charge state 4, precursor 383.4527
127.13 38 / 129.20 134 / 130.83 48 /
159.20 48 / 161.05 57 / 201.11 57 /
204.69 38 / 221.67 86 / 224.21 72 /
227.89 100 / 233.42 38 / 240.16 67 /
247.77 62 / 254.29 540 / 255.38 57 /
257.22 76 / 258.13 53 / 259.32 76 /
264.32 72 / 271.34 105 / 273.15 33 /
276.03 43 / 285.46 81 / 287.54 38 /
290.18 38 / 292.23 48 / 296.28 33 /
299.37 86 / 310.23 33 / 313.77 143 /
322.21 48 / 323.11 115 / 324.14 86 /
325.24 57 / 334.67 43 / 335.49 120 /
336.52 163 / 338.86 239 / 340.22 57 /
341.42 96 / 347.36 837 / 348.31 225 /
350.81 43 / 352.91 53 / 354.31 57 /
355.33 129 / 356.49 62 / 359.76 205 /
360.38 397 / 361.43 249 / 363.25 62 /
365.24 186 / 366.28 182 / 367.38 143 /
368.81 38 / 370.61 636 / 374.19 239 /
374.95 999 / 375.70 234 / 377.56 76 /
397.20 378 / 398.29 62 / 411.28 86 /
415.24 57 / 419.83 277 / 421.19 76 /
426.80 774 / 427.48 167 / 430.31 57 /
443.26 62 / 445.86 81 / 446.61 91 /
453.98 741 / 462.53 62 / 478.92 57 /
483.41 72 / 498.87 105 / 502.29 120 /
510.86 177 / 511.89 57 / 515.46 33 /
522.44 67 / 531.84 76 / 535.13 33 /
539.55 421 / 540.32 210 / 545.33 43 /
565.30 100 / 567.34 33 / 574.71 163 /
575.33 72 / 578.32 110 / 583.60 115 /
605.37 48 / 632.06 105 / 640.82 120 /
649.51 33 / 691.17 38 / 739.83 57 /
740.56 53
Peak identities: y(6)++ = 347.36, y(7)++ +V = 397.20, y(8)++ +N = 453.98, y(9)++ +N = 510.86, y(10)++ +G = 539.55, y(12)+++ +IS = 426.80, b(2) +RP = 254.29, b(7)++ = 370.61, b(8)++ +V = 419.83
Putative peptide: RPISGNNVSHAHNK
How sure: 85%
Modified residues: none
Chemical formula: C63H103N25O20
Calculated monoisotopic mass: 1529.7811 Da
Explained intensity: 34%
Cleavages seen: 6 of 13
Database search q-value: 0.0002
Observed mass: 1529.782 Da

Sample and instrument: Species listed for the study: Bathymodiolus thermophilus and Bathymodiolus azoricus. The sample: material: gill tissue. The proteins had been digested by trypsin. Fragment masses are of low resolution, good to about 0.5 m/z.